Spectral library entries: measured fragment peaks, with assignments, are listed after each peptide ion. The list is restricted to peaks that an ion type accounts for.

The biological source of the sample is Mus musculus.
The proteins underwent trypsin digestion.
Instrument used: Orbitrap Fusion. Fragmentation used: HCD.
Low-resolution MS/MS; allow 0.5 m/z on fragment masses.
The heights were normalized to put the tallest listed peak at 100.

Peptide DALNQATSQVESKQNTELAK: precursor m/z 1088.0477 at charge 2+
- 129.11,19 "y1-H2O"
- 147.08,17 "y1"
- 159.05,8 "a2"
- 187.14,11 "b2"
- 218.23,14 "y2"
- 300.17,16 "b3"
- 331.27,17 "y3"
- 397.17,10 "b4-NH3"
- 414.23,15 "b4"
- 561.18,13 "y5"
- 596.18,15 "b6-NH3"
- 613.21,20 "b6"
- 675.40,16 "y6"
- 697.26,13 "b7-NH3"
- 714.27,20 "b7"
- 803.53,29 "y7"
- 817.60,17 "y15^2"
- 881.54,18 "y16^2"
- 929.58,32 "b9"
- 938.75,41 "y17^2"
- 1030.77,47 "y19^2"
- 1079.43,100 "prec-H2O^2"
- 1246.66,17 "y11"
- 1247.57,11 "y11+i"
- 1374.84,27 "y12"
- 1375.68,12 "y12+i"
- 1443.65,7 "y13-H2O"
- 1461.87,10 "y13"
- 1462.78,9 "y13+i"
- 1545.70,2 "y14-NH3"
- 1562.78,8 "y14"
- 1633.82,2 "y15"
- 1634.94,2 "y15+i"
Certainty: 0.99